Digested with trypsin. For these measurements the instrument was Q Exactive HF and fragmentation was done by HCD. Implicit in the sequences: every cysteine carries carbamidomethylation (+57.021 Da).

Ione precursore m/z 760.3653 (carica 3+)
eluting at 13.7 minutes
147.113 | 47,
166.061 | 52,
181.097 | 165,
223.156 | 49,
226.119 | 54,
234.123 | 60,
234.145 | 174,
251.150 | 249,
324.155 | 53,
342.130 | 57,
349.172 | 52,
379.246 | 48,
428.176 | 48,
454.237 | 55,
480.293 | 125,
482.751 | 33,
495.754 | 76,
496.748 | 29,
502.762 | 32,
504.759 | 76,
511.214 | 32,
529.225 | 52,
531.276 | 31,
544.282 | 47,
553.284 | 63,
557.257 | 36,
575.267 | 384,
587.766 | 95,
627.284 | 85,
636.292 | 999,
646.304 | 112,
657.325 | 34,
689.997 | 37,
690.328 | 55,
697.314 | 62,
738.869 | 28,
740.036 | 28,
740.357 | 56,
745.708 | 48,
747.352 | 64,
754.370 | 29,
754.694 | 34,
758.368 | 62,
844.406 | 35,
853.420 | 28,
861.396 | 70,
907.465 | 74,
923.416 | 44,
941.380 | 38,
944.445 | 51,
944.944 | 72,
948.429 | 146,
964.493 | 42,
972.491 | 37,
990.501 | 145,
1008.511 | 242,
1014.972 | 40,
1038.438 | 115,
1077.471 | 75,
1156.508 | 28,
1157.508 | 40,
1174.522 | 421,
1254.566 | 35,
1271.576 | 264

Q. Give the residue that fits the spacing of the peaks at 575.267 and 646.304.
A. Delta = 71.037; match: alanine (A) (residue mass 71.037).

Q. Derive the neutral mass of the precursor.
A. Computed: 2278.074 Da. Method: (m/z − 1.00728) × 3.

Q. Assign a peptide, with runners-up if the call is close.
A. LHKTPQSDTPPESNTAPEDSK [almost certain, 99%]

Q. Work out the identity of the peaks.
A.
m/z 147.113: y1 +K
m/z 234.145: y2 +S
m/z 349.172: y3 +D
m/z 575.267: y5 +PE
m/z 646.304: y6 +A
m/z 747.352: y7 +T
m/z 861.396: y8 +N
m/z 948.429: y9 +S
m/z 1077.471: y10 +E
m/z 1174.522: y11 +P
m/z 587.766: y11++
m/z 1271.576: y12 +P
m/z 636.292: y12++
m/z 1014.972: y19++
m/z 251.150: b2 +LH
m/z 379.246: b3 +K
m/z 480.293: b4 +T
m/z 907.465: b8
m/z 454.237: b8++
m/z 1008.511: b9 +T
m/z 504.759: b9++
m/z 553.284: b10++ +P
m/z 557.257: y5-H2O
m/z 1156.508: y11-H2O
m/z 627.284: y12-H2O++
m/z 990.501: b9-H2O
m/z 495.754: b9-H2O++
m/z 544.282: b10-H2O++
m/z 657.325: b12-H2O++
m/z 844.406: b16-NH3++
m/z 223.156: a2
m/z 754.694: parent-NH3+++
m/z 226.119: PQ internal
m/z 324.155: PPE internal
m/z 342.130: PED internal
m/z 428.176: PQSD internal
m/z 529.225: PQSDT internal
m/z 1157.508: y11-H2O isotope

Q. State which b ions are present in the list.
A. b2, b3, b4, b8, b9 and b10.

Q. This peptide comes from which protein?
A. Temperature-induced lipocalin-1 (TIL, Q9FGT8), residues 155 to 175 (shared; other genes: 1).